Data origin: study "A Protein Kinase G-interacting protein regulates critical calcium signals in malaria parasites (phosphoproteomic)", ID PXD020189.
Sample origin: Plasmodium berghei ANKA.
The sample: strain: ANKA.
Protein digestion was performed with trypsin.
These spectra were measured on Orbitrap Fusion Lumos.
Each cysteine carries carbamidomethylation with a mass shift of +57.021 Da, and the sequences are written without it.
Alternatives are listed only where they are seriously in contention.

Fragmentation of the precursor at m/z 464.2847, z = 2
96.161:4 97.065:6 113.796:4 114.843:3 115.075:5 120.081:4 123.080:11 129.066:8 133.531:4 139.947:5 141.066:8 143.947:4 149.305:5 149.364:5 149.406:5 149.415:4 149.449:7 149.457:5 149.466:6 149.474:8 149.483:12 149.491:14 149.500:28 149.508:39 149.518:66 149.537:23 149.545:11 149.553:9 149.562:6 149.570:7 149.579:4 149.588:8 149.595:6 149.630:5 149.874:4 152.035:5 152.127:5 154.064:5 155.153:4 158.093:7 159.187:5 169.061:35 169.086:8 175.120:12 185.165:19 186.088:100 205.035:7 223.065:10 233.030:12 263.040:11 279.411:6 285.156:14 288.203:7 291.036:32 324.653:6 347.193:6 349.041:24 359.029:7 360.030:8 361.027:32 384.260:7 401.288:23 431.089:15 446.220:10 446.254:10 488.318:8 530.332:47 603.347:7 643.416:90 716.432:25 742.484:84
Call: GQVLELLR - 0.99
Molecular formula: C41H74N12O12
Mass error: -0.1 ppm
Matched intensity: 40%
Organism: Plasmodium berghei
Precursor neutral mass: 926.555 Da
Stretches of unproven order: G1-Q2
Matched peaks: 158.093 = a2; 169.061 = b2-NH3; 175.120 = y1; 186.088 = b2; 285.156 = b3; 288.203 = y2; 384.260 = y3-NH3; 401.288 = y3; 530.332 = y4; 643.416 = y5; 742.484 = y6